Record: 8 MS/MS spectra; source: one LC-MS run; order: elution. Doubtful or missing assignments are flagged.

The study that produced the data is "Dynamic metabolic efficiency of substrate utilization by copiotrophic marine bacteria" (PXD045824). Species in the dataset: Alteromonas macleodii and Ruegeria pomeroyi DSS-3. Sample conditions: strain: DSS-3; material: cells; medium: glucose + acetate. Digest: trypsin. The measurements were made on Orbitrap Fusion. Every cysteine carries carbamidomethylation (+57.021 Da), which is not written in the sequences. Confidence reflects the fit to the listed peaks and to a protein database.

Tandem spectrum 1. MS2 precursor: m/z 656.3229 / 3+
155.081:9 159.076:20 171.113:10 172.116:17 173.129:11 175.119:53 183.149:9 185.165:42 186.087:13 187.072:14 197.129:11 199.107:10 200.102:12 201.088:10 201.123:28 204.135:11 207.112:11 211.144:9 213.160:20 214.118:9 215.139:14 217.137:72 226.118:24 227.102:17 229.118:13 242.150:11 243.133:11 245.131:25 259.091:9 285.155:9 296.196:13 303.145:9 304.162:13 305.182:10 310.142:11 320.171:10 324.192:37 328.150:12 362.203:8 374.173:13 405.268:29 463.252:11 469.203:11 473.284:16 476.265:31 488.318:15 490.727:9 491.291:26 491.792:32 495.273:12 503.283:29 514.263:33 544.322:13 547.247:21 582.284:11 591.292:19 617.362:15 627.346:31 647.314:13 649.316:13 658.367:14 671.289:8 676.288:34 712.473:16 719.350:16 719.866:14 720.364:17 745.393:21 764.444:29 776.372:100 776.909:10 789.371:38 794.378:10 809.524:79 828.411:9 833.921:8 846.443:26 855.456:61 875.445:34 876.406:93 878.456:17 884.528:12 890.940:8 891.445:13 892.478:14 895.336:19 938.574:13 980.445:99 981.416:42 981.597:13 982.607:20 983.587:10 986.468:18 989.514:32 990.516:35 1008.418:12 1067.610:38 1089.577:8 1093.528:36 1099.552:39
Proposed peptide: DANDLTNELLTSNAANLR, carrying a sodium ion in place of a proton (+21.982 Da) at an undetermined site
Conf.: 0.40
Other contenders: none close
Neutral mass: 1965.947 Da
Explained peaks: 159.08 is a2; 175.12 is y1; 187.07 is b2; 473.28 is y4; 544.32 is y5; 658.37 is y6; 719.87 is y13++; 720.36 is y13++ 13C; 745.39 is y7; 833.92 is y15++; 846.44 is y8; 890.94 is y16++; 891.45 is y16++ 13C; 895.34 is b8; 1008.42 is b9

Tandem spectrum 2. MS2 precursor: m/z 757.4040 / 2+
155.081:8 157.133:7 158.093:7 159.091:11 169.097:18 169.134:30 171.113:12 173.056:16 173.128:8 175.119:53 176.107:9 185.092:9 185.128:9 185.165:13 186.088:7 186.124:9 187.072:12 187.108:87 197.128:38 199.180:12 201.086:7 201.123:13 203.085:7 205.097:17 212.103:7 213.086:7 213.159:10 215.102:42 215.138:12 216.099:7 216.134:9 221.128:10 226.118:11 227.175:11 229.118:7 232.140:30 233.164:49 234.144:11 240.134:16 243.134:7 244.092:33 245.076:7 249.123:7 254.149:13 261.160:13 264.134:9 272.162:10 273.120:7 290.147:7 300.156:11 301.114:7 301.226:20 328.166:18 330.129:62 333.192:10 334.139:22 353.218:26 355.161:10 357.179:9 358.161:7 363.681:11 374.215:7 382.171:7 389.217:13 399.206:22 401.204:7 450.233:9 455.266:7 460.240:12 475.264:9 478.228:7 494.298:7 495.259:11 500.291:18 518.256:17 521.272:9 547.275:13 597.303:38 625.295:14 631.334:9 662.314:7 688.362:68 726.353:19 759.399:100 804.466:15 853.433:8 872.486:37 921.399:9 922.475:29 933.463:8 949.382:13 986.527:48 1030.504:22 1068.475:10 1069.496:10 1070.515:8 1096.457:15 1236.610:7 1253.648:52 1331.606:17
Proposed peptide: FIN[Ammonia-loss]GLNLAGIEVDR
Conf.: 0.70
Other contenders: none close
Neutral mass: 1512.793 Da
Explained peaks: 158.09 is y1-NH3; 175.12 is y1; 233.16 is a2; 261.16 is b2; 273.12 is y2-NH3; 290.15 is y2; 300.16 is int GIE; 382.17 is int N[Ammonia-loss]GLN; 389.22 is y3; 518.26 is y4; 625.30 is b6-NH3; 688.36 is y6; 759.40 is y7; 872.49 is y8; 986.53 is y9; 1253.65 is y12

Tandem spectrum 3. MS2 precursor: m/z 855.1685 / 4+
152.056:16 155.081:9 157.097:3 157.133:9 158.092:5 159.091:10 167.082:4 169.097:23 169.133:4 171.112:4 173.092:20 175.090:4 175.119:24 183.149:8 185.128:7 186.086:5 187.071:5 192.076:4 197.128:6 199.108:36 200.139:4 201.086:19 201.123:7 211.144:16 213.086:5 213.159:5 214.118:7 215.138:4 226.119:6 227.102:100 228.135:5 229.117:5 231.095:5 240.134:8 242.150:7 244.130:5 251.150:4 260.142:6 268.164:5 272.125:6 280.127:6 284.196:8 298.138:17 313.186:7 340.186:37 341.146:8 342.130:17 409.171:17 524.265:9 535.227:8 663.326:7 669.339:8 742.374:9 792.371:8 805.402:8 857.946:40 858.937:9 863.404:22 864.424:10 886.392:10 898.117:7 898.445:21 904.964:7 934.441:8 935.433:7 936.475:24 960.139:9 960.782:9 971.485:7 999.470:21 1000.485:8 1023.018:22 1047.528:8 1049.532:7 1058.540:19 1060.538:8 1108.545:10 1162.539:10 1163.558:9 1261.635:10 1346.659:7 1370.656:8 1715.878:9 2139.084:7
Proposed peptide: EAPELWTEDMVAAMKPGSVIVDLAAEKGGNCK via the M+1 peak
Conf.: 0.90
Other contenders: none close
Elemental formula: C147H238N38O49S3
Intensity explained: 34%
Neutral mass: 3416.645 Da (M+1 peak)
Residues the ladder does not order: E1-A2, E4-V11, A13-K15, P16-I20, G28-K32
Explained peaks: 159.09 is Imm-W; 173.09 is a2; 201.09 is b2; 226.12 is int GSV-H2O; 231.10 is y4-NH3++; 242.15 is int VAA; 244.13 is int GSV; 272.13 is int AAE; 280.13 is b3-H2O; 298.14 is b3; 340.19 is int PEL; 409.17 is b4-H2O; 524.27 is y10++; 535.23 is y5; 663.33 is y6; 792.37 is y7; 857.95 is y17++; 863.40 is y8; 934.44 is y9; 1023.02 is y20++; 1047.53 is y10; 1049.53 is y21-H2O++; 1058.54 is y21++; 1162.54 is y11; 1261.64 is y12

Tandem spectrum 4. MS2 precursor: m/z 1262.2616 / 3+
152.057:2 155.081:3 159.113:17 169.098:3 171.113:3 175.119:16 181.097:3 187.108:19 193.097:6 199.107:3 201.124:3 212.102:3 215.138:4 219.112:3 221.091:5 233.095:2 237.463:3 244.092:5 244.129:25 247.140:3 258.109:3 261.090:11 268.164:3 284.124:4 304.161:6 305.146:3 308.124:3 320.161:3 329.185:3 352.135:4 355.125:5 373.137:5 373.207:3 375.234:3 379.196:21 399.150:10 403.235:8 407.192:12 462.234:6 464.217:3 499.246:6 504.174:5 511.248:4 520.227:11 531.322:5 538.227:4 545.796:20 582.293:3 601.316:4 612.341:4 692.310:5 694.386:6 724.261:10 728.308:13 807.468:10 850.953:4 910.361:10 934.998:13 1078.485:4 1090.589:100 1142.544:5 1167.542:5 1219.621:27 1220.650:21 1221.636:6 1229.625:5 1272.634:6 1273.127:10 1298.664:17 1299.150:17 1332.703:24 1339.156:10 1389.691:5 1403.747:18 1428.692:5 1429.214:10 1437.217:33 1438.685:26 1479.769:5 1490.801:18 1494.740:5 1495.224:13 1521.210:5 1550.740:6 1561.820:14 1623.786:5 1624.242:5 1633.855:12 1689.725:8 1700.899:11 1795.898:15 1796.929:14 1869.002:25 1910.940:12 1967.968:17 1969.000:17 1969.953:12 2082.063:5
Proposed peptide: SVGYMEQDPTMSGFATLGDYAASALEPGELYKVER via the M+2 peak
Conf.: 0.99
Other contenders: none close
Elemental formula: C166H252N40O57S2
Intensity explained: 60%
Neutral mass: 3783.763 Da (M+2 peak)
Residues the ladder does not order: S1-V2, E6-Q7, P9-M11, S12-L17, Y20-A21, P27-E29
Explained peaks: 155.08 is int PG; 159.11 is a2; 169.10 is b2-H2O; 171.11 is int LG; 175.12 is y1; 181.10 is int PT-H2O; 187.11 is b2; 193.10 is int GY-CO; 199.11 is int PT; 215.14 is int TL; 219.11 is int FA; 221.09 is int GY; 233.10 is int TM; 244.09 is int QD; 244.13 is b3; 258.11 is int EQ; 261.09 is int ME; 284.12 is int EPG; 304.16 is y2; 320.16 is int VGY; 355.13 is int EQD-H2O; 373.14 is int EQD; 379.20 is a4; 403.24 is y3; 407.19 is b4; 504.17 is int MEQD; 520.23 is b5-H2O; 531.32 is y4; 538.23 is b5; 545.80 is y9++; 601.32 is y10-H2O++; 694.39 is y5; 807.47 is y6; 910.36 is b8; 1090.59 is y9; 1219.62 is y10; 1272.63 is y24++; 1273.13 is y24++ 13C; 1332.70 is y11; 1403.75 is y12; 1428.69 is y27-NH3++; 1437.22 is y27++; 1490.80 is y13; 1494.74 is y28++; 1561.82 is y14; 1795.90 is y16; 1910.94 is y17; 1967.97 is y18

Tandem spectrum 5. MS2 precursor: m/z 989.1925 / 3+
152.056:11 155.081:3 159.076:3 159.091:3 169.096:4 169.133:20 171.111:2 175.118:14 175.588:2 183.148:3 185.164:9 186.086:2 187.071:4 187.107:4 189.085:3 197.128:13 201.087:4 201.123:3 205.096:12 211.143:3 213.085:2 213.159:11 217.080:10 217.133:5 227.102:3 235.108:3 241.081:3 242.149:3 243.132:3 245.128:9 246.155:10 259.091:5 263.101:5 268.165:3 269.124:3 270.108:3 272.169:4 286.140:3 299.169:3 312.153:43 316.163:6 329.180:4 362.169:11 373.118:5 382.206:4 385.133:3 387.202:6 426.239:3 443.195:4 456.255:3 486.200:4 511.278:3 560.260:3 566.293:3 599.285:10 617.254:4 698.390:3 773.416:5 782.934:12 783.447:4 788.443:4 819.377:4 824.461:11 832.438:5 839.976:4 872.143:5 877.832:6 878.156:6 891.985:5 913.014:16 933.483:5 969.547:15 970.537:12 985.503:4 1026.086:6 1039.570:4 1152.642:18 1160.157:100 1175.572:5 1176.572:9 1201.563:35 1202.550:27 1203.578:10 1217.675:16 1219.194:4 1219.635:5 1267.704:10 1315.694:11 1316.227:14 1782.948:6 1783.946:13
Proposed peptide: FGMPVDPGNLLFLGALGARPVIGLPGCAR
Conf.: 0.90
Other contenders: none close
Elemental formula: C135H217N37O34S2
Intensity explained: 37%
Neutral mass: 2964.556 Da
Residues the ladder does not order: F1-G2, M3-V5, P7-N9, F12-L13, G14-R19, P20-L24, P25-C27
Explained peaks: 175.12 is y1; 205.10 is b2; 242.15 is int LGA; 246.16 is y2; 268.17 is int GLP; 269.12 is int PGN; 270.11 is int DPG; 299.17 is int GALG; 312.15 is int PVD; 382.21 is int PGNL; 443.20 is int MPVD; 560.26 is y5; 782.93 is y16++; 913.01 is y18++; 969.55 is y19++; 1026.09 is y20++; 1039.57 is y10; 1160.16 is y23++; 1217.68 is y24++

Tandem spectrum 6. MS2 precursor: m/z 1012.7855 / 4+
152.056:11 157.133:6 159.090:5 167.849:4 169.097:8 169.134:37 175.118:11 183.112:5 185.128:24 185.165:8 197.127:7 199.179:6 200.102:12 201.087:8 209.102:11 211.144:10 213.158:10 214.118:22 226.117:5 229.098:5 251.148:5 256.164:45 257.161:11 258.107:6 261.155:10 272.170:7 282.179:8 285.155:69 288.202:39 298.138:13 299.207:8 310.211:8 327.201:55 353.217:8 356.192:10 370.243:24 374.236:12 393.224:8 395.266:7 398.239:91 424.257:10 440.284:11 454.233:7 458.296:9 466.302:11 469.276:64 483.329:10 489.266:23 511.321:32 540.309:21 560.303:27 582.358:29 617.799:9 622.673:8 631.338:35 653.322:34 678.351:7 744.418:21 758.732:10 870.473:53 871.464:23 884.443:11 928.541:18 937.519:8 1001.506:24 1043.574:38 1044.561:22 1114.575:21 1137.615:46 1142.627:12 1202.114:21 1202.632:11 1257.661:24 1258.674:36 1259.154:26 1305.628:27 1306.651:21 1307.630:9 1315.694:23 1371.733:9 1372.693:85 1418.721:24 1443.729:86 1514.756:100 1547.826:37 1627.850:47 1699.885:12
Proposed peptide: AHIALGDLDQAEAILNGAPAEISTKPELEAAHAQLELAR via the M+1 peak
Conf.: 0.50
Other contenders: AHIALGDLDQAEAILN[Deamidated]GAPAEISTKPELEAAHAQLELAR 0.40
The extra dalton could be deamidation or an isotope peak.
Neutral mass: 4047.113 Da (M+1 peak)
Explained peaks for the leading candidate: 175.12 is y1; 209.10 is b2; 226.12 is int GAP; 285.16 is int LNG; 298.14 is int PAE; 327.20 is int TKP; 356.19 is int LNGA; 393.22 is b4; 398.24 is int ILNG; 540.31 is y10++; 617.80 is b12++; 653.32 is b13++; 678.35 is b7; 758.73 is y21+++; 937.52 is y8; 1044.56 is y19-H2O++; 1137.62 is y21++; 1258.67 is y24++; 1305.63 is b13; 1371.73 is y26++; 1418.72 is b14; 1514.76 is b15-NH3; 1547.83 is y14; 1627.85 is b16-H2O

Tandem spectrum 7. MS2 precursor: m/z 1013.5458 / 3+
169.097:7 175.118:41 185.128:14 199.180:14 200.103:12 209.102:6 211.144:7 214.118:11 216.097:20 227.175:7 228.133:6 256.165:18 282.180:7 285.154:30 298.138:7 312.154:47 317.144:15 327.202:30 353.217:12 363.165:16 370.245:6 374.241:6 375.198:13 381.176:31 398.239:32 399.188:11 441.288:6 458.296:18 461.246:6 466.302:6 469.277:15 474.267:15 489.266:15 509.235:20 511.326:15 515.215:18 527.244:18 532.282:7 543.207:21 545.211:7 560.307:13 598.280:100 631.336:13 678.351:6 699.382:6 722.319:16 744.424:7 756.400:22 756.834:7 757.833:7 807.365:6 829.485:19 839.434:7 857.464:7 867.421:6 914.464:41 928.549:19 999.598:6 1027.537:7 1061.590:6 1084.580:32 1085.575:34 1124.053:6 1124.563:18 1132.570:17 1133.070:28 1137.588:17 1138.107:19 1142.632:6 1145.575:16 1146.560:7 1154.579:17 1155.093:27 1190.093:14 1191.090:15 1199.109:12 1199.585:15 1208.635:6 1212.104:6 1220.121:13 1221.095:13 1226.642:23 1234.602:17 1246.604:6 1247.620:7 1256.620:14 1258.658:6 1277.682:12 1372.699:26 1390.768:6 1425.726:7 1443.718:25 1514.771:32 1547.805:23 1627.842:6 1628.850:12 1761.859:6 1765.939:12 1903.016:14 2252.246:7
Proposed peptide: VLEFYSGAPPQTAEGVLN[Deamidated]YAVALLATGQR via the M+2 peak
Conf.: 0.90
Other contenders: none close
Elemental formula: C138H214N34O43
Intensity explained: 11%
Neutral mass: 3037.616 Da (M+2 peak)
Residues the ladder does not order: V1-F4, Y5-A8, P9-V16, N18-Y19, A22-L24, T26-Q28
Explained peaks: 175.12 is y1; 461.25 is y4; 489.27 is b4; 532.28 is y5; 829.49 is y8; 867.42 is b8; 928.55 is y9; 999.60 is y10; 1085.58 is y21++; 1277.68 is y12; 1390.77 is y13

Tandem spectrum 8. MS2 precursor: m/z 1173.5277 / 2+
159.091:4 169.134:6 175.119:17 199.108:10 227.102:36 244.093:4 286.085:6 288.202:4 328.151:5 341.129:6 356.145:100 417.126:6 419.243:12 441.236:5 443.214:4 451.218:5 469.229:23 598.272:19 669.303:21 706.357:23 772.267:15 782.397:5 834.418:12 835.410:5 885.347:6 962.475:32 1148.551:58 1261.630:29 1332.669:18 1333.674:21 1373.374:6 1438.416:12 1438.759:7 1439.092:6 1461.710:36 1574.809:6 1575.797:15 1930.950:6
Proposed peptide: MD[Dehydrated]GMPEEIEALWQQGTEMLR
Conf.: 0.85
Other contenders: none close
Elemental formula: C100H156N26O33S3
Intensity explained: 82%
Neutral mass: 2345.041 Da
Residues the ladder does not order: M1-G3, P5-E7, G15-E17
Explained peaks: 159.09 is Imm-W; 175.12 is y1; 199.11 is int PE-CO; 227.10 is int PE; 286.09 is b3; 288.20 is y2; 356.15 is int PEE; 417.13 is b4; 419.24 is y3; 443.21 is int EIEA; 469.23 is int PEEI; 598.27 is int PEEIE; 706.36 is y6; 772.27 is b7; 834.42 is y7; 885.35 is b8; 962.48 is y8; 1148.55 is y9; 1261.63 is y10; 1332.67 is y11; 1333.67 is y11 13C; 1461.71 is y12; 1574.81 is y13